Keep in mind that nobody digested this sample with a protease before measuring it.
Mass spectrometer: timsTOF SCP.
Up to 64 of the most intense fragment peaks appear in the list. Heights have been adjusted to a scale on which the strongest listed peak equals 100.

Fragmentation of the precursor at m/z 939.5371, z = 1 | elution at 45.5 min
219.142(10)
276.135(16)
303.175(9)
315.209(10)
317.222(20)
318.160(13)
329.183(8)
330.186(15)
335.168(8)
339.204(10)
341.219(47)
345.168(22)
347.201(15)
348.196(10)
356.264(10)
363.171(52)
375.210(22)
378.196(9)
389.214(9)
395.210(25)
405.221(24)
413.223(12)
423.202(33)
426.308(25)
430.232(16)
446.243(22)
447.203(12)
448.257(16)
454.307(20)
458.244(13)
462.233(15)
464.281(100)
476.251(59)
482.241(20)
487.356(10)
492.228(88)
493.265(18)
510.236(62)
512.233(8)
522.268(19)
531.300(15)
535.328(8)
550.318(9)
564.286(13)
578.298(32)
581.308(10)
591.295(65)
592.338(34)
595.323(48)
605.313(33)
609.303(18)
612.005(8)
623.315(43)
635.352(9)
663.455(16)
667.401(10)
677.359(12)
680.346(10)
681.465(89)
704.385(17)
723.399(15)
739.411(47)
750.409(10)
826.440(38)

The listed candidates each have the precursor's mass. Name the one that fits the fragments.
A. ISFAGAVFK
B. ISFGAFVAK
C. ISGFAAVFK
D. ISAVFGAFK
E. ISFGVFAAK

Answer B: ISFGAFVAK.

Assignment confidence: very likely, 95%
Peak annotations: 276.135: internal FGA, 317.222: y3, 348.196: b3, 363.171: internal SFGA, 389.214: internal AFVA, 405.221: b4, 423.202: internal FGAF, 448.257: a5, 458.244: b5-H2O, 464.281: y4, 476.251: b5, 535.328: y5, 592.338: y6, 595.323: a6, 605.313: b6-H2O, 623.315: b6, 704.385: b7-H2O, 739.411: y7, 826.440: y8